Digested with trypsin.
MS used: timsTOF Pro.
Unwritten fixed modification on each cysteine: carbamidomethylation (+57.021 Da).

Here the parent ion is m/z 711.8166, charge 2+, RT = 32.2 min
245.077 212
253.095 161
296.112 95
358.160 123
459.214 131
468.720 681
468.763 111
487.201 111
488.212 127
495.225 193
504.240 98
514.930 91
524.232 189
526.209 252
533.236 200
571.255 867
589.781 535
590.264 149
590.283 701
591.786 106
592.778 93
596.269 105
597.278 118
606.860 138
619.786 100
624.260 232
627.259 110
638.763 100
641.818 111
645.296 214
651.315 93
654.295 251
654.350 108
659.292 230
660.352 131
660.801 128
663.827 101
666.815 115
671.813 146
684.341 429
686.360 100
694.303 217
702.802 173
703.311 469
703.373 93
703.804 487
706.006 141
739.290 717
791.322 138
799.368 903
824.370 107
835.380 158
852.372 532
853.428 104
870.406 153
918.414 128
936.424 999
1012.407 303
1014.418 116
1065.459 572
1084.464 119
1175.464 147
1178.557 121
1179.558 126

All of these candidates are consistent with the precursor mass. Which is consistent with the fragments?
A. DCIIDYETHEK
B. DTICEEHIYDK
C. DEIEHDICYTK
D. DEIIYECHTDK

DEIEHDICYTK, option C. b and y ions matched to peaks: 2 for A, 2 for B, 19 for C and 8 for D.

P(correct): 99%
Peak annotations: 245.077: b2, 253.095: int HD, 358.160: b3, 468.720: y7²⁺, 487.201: b4, 524.232: y8-H2O²⁺, 526.209: int HDIC, 533.236: y8²⁺, 571.255: y4, 589.781: y9²⁺, 590.283: y9²⁺+i, 596.269: a5, 624.260: b5, 638.763: b10²⁺, 645.296: y10-H2O²⁺, 654.295: y10²⁺, 684.341: y5, 702.802: prec-H2O²⁺, 703.311: prec-NH3²⁺, 739.290: b6, 799.368: y6, 852.372: b7, 918.414: y7-H2O, 936.424: y7, 1012.407: b8, 1065.459: y8, 1175.464: b9, 1178.557: y9, 1179.558: y9+i